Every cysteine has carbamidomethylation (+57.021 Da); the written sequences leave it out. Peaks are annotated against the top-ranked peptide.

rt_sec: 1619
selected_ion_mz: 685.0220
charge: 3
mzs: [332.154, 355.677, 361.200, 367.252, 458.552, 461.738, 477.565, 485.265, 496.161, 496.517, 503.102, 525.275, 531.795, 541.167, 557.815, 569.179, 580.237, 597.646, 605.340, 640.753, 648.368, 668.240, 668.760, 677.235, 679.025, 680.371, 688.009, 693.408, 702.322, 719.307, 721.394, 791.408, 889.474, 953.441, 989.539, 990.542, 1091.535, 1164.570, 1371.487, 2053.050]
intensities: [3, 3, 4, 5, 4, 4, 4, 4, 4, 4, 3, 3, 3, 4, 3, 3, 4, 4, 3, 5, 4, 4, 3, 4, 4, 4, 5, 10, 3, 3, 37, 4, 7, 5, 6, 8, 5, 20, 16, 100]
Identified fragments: b(7)^2+ 361.200, b(3) 367.252, b(10)-NH3^2+ 485.265, prec-H2O^3+ 679.025, b(7) 721.394, b(9) 889.474, y(9) 1164.570, prec 2053.050
Match: RPLPAGEPAPNHTLEYYK
Probability correct: 60%
Alternative assignments: n/a
Neutral mass: 2052.044 Da

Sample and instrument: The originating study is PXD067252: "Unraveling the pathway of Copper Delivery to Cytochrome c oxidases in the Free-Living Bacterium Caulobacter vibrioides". Sample source (organism): Caulobacter vibrioides NA1000. Experimental condition: strain: NA1000; material: whole cells. The digesting enzyme was trypsin. MS instrument: timsTOF Pro.